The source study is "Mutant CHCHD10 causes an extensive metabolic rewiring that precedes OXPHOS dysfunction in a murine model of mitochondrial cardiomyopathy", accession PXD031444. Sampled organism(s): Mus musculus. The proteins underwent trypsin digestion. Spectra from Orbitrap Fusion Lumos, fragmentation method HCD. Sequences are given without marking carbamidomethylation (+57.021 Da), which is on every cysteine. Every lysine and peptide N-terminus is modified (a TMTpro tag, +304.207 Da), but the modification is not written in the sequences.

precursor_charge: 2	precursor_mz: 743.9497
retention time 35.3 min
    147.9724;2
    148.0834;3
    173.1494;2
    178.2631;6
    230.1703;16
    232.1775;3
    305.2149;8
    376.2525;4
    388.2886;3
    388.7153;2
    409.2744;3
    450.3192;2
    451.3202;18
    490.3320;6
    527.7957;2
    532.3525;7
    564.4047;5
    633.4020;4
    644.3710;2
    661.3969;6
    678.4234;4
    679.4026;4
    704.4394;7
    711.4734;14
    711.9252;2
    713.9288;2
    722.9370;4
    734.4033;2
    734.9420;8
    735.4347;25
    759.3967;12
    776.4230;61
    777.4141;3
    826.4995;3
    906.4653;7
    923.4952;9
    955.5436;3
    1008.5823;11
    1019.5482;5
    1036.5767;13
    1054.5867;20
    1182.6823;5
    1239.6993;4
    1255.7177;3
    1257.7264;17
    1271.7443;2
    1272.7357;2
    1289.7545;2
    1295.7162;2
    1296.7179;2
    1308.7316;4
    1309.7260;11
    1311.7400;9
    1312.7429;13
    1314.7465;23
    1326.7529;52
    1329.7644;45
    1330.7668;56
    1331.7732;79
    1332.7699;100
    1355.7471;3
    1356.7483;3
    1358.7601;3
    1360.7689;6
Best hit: AREDFIK
Estimated confidence: firm
Modifications: only the fixed ones | Mass error: +3.2 ppm | From protein: Dehydrogenase/reductase SDR family member 4 (Dhrs4, Q99LB2) | Residues: 229-235 | Neutral mass: 1485.885 Da | Order not fixed by the main ion series: none
Peaks accounted for: 305.21 whole tag | 376.25 b1 | 388.72 b4 2+ | 451.32 y1 | 532.35 b2 | 564.40 y2 | 633.40 a3 | 644.37 b3-NH3 | 661.40 b3 | 711.47 y3 | 734.94 p-H2O 2+ | 735.43 p-NH3 2+ | 759.40 b4-NH3 | 776.42 b4 | 826.50 y4 | 906.47 b5-NH3 | 923.50 b5 | 955.54 y5 | 1008.58 a6 | 1019.55 b6-NH3 | 1036.58 b6